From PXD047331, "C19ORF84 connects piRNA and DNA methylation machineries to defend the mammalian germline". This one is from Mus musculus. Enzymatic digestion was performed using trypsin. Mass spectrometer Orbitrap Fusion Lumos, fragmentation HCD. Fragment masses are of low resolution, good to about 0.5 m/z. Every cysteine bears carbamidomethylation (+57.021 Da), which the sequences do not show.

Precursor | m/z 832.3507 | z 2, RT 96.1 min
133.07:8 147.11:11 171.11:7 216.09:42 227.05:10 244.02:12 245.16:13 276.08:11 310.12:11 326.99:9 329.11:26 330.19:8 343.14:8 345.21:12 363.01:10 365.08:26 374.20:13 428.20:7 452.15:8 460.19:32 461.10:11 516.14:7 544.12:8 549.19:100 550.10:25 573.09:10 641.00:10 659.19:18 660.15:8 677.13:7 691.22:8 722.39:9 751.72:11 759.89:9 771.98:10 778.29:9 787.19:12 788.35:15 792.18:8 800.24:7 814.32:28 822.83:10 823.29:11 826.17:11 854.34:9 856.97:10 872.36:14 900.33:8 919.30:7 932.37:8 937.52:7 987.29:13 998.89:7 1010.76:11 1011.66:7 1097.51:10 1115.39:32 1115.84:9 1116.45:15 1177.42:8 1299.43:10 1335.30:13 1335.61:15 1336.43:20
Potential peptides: {"SQLPM[+15.9949]EGLDQPSCDA": "high"}
PTMs: oxidation on M5
Calculated monoisotopic mass: 1662.6865 Da
Intensity explained: 44%
Bond coverage: 8 of 14
Protein match: Serine/threonine-protein kinase MRCK beta (Cdc42bpb, Q7TT50)
Residues: 1699-1713
Residues the ladder does not order: S1-Q2, P4-M5, E6-L8, C13-A15
Peak annotations: y3 +CDA (365.08), y4 +S (452.15), y5 +P (549.19), y6 +Q (677.13), y7 +D (792.18), y12 (1335.61), b2 +SQ (216.09), b3 +L (329.11), b5 +PM[+15.9949] (573.09), b8 +EGL (872.36), b9 +D (987.29), b10 +Q (1115.39), b12 +PS (1299.43), y6-H2O (659.19), b8-H2O (854.34), b10-H2O (1097.51), prec-H2O²⁺ (823.29), y5 M+1 (550.10)